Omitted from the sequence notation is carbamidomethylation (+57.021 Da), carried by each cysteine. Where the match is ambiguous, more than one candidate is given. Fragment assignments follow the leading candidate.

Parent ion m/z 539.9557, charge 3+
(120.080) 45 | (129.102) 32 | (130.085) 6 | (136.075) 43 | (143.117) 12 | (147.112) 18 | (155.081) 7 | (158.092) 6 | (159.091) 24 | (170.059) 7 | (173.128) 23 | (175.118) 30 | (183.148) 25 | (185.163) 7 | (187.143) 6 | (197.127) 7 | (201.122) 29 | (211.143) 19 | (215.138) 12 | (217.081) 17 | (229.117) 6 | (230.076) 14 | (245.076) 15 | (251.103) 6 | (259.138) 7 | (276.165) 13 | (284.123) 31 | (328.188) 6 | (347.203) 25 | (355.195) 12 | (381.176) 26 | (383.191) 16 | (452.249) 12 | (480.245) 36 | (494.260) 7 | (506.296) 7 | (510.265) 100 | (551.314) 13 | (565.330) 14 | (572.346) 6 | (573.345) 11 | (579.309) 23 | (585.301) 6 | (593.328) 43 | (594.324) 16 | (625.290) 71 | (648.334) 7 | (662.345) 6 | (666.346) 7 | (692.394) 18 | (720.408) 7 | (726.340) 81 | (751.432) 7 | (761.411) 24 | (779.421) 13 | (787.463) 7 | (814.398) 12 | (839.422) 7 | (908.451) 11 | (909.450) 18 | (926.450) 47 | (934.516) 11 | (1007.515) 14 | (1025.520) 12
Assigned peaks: 175.118: y1, 276.165: y2, 347.203: y3, 510.265: y4, 625.290: y5, 726.340: y6, 839.422: y7, 926.450: y8, 1025.520: y9, 211.143: b2, 494.260: b5, 593.328: b6, 692.394: b7, 779.421: b8, 158.092: y1-NH3, 259.138: y2-NH3, 908.451: y8-H2O, 1007.515: y9-H2O, 761.411: b8-H2O, 183.148: a2, 565.330: a6, 751.432: a8, 155.081: internal PG, 173.128: internal SL-CO, 187.143: internal LT-CO, 197.127: internal LT-H2O, 201.122: internal SL, 215.138: internal LT, 217.081: internal TD, 229.117: internal EV, 284.123: internal PGE, 381.176: internal PPGE, 383.191: internal PGEV, 480.245: internal PPGEV, 579.309: internal PPGEVV, 136.075: imm Y
Best candidate: LPPGEVVSLTDYATR - 99%
Chemical formula: C72H116N18O24 | Calculated mass: 1616.8410 Da | Mass error: +2.6 ppm | Species: Mytilus edulis | Precursor neutral mass: 1616.845 Da | Order not fixed by the main ion series: L1-P2, P3-E5

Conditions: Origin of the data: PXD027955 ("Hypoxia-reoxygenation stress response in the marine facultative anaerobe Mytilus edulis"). The sample was prepared from Mytilus edulis. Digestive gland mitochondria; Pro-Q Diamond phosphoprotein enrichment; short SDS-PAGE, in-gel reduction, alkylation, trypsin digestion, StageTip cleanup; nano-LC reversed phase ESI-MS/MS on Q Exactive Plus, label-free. Experimental condition: material: digestive gland mitochondria; extract: phosphoprotein enrichment; treatment: hypoxia-reoxygenation (10 min anoxia, 15 min reoxygenation). Digestion of the proteins employed trypsin.